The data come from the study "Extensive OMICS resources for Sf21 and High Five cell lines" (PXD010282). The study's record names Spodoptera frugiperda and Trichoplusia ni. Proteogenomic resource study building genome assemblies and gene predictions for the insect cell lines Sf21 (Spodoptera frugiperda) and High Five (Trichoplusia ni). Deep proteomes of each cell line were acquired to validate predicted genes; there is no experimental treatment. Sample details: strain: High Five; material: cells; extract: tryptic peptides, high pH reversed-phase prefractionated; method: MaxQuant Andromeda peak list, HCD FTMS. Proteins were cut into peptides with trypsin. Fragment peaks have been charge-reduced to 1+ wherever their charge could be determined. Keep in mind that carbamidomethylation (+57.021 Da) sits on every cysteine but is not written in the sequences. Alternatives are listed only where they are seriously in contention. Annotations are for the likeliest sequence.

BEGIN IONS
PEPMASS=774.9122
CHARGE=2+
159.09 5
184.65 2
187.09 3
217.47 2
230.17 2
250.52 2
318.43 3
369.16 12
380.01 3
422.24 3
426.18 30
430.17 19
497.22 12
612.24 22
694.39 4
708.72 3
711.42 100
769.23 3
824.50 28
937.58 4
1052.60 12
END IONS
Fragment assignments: y7 711.42, y8 +L 824.50, y9 +I 937.58, y10 +D 1052.60, b3 +(pyro)-QAW 369.16, b4 +G 426.18, b5 +A 497.22, b6 +D 612.24, y7-NH3 694.39, int(WGAD) 430.17, W immonium 159.09
Peptide: (pyro)-QAWGADILPPVVSGR, 90%
Modifications: cyclisation to pyroglutamate on the N-terminus | Elemental formula: C71H109N19O20 | Calculated monoisotopic mass: 1547.8096 Da | Share of listed intensity explained: 90% | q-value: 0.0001 | Protein's organism: Trichoplusia ni